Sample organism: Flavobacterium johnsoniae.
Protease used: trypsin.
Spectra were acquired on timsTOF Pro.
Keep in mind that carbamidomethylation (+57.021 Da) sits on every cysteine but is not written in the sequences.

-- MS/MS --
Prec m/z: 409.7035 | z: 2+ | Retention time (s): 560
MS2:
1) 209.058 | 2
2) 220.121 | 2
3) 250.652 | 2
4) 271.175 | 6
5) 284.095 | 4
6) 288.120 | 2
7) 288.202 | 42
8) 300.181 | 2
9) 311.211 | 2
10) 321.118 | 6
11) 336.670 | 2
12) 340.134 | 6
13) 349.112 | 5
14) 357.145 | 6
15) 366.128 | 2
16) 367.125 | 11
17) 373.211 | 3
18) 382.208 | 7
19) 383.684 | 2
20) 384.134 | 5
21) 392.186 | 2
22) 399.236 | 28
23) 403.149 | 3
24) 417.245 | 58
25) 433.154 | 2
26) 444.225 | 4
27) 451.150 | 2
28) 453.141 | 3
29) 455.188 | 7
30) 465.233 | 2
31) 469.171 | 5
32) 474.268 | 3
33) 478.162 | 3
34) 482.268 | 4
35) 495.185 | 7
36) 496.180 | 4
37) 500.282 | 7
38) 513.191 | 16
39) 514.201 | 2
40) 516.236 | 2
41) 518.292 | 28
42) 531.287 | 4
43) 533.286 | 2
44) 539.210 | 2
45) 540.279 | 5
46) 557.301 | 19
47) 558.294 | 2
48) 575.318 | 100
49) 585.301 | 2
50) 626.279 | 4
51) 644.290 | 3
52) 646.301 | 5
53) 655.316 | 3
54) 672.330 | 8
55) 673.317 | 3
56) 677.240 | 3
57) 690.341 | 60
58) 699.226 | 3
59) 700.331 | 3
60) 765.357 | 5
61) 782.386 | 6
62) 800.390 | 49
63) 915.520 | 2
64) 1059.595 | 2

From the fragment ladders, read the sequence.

Precursor at m/z 409.7035 and 2+, hence neutral mass 817.392 Da.

We read the y series from the C-terminus, starting from water plus a proton (19.018):
y2 288.202: +269.184 = tentatively L/I + R, order unknown
y3 417.245: +129.043 = E
y4 518.292: +101.047 = T
y5 575.318: +57.026 = G
y6 690.341: +115.023 = D
From the final y ion to the whole peptide (MH+): 128.06 = Q

These steps get as far as QDGTE<269.184>, leaving the gaps open.

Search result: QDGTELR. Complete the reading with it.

Gap 269.184 -> LR (269.185)
The peptide's calculated mass is 817.393 Da.

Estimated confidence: secure
Interpreted peaks:
271.175 y2-NH3
288.120 internal GTE
288.202 y2
336.670 y6-H2O++
399.236 y3-H2O
417.245 y3
500.282 y4-H2O
513.191 b5-H2O
518.292 y4
557.301 y5-H2O
558.294 y5-NH3
575.318 y5
626.279 b6-H2O
644.290 b6
672.330 y6-H2O
673.317 y6-NH3
690.341 y6